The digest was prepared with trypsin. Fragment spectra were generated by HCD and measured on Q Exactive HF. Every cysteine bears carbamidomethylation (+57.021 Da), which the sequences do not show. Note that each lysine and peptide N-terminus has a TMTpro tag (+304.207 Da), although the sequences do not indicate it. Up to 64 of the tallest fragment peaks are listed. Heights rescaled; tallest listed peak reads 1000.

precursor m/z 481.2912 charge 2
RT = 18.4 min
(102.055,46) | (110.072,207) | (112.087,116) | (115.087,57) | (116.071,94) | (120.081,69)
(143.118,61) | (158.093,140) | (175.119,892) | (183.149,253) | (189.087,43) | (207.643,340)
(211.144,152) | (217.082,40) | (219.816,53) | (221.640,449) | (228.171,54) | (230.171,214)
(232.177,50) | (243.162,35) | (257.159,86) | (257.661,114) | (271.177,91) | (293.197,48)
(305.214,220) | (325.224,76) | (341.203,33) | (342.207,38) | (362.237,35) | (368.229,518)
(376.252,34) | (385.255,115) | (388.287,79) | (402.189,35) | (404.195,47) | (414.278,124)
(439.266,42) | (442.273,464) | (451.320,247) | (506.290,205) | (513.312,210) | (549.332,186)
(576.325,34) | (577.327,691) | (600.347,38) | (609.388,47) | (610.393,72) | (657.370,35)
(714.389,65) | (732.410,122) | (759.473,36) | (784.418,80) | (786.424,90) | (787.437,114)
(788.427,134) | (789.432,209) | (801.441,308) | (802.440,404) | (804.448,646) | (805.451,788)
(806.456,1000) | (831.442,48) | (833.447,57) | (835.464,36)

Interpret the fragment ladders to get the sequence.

Converting the precursor at m/z 481.2912 (2+) to neutral mass gives 960.568 Da.

y ions, from the C-terminus, starting at water plus a proton (19.018):
y1 175.119: +156.101 = R
y3 385.255: +210.136 = maybe L/I + P; order not shown
y(n) 513.312: +128.057 = maybe Q, or A + G; order not shown
y(n) 600.347: +87.035 = S
Subtract the last y ion from the whole peptide (MH+): 361.23 = G with the terminal +304.21

b ions: N-terminus first, starting mass one proton (1.007):
b1 362.237: +361.230 = G with the terminal +304.21
b3 506.290: +144.053 = maybe G + S; order not shown
b4 577.327: +71.037 = A
MH+ minus water minus the last b ion: 366.24 = a gap, left open

b 506.290 plus y 513.312 differs from the neutral mass plus two protons by 57.02 = G

Together the steps give GSGA<210.136>R, with each open stretch written as its mass.

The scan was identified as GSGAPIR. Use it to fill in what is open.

210.136 = PI (calculated 210.137)
Whole peptide: calculated 960.568 Da, measured 960.568.

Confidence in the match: 0.98
Interpreted peaks:
- 112.087: imm(R-NH3)
- 158.093: y1-NH3
- 175.119: y1
- 257.159: y5++
- 271.177: y2-NH3
- 305.214: whole tag
- 362.237: b1
- 368.229: y3-NH3
- 385.255: y3
- 439.266: y4-NH3
- 506.290: b3
- 513.312: y5
- 549.332: a4
- 577.327: b4
- 600.347: y6